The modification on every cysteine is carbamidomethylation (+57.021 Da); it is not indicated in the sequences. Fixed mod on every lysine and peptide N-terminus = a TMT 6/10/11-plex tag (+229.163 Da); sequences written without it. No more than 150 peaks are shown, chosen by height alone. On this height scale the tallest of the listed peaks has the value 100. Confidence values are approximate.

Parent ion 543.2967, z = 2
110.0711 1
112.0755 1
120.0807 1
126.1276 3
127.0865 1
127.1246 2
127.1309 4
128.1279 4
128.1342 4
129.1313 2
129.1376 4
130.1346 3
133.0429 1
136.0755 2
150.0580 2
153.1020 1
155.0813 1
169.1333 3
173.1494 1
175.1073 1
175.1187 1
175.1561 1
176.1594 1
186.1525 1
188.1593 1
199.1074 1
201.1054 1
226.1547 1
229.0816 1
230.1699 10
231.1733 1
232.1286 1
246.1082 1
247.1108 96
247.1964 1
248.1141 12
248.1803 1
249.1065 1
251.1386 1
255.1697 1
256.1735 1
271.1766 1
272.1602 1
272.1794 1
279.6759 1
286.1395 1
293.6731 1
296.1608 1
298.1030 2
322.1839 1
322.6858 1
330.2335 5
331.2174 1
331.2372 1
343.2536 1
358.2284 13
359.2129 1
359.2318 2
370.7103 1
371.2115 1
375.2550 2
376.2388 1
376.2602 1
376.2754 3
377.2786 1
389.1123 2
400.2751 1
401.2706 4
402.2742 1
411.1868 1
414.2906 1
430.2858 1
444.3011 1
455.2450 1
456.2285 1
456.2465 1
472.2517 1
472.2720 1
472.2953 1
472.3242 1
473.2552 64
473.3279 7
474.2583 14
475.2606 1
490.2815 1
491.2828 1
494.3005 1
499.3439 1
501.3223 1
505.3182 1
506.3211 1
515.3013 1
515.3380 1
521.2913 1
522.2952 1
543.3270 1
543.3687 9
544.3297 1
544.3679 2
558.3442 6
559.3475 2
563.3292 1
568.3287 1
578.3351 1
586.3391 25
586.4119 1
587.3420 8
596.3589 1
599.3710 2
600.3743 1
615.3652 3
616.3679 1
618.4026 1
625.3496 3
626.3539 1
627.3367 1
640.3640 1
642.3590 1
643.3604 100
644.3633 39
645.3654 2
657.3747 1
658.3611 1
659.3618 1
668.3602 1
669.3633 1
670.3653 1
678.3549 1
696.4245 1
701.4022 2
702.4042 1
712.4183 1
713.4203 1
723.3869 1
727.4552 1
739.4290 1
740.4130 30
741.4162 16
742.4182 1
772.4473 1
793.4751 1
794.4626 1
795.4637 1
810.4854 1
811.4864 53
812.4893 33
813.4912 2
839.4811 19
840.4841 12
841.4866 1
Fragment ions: 150.06 y1 +M; 247.11 y2 +P; 358.23 b1 +Q; 473.26 b2 +D; 586.34 b3 +L; 643.36 b4 +G; 740.41 b5 +P; 839.48 b6 +V; 455.25 b2-18; 456.23 b2-17; 568.33 b3-18; 625.35 b4-18; 723.39 b5-17; 330.23 a1; 558.34 a3; 615.37 a4; 712.42 a5; 811.49 a6; 127.09 int(GP-28); 155.08 int(GP); 286.14 int(DLG); 230.17 whole tag; 126.13 reporter ion; 127.12 reporter ion; 127.13 reporter ion; 128.13 reporter ion; 128.13 reporter ion; 129.13 reporter ion; 129.14 reporter ion; 130.13 reporter ion; 231.17 whole tag 13C; 248.11 y2 13C; 331.24 a1 13C; 359.23 b1 13C; 456.25 b2-18 13C; 474.26 b2 13C; 475.26 b2 13C2; 559.35 a3 13C; 587.34 b3 13C; 616.37 a4 13C; 626.35 b4-18 13C; 644.36 b4 13C; 645.37 b4 13C2; 713.42 a5 13C; 741.42 b5 13C; 742.42 b5 13C2; 812.49 a6 13C; 813.49 a6 13C2; 840.48 b6 13C; 841.49 b6 13C2
Proposed peptides:
  QDLGPVPM, very strong, 99%
Mods: only the fixed ones | Calculated monoisotopic mass: 1084.5790 Da | Precursor error: -0.1 ppm | Share of listed intensity explained: 86% | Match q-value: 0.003 | Organism: Homo sapiens

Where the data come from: The study's record names Homo sapiens and Bos taurus. The sample: strain: MM.1S; material: cells. The enzyme used for digestion was trypsin. Mass spectrometer: Orbitrap Fusion Lumos. Fragmentation method: HCD.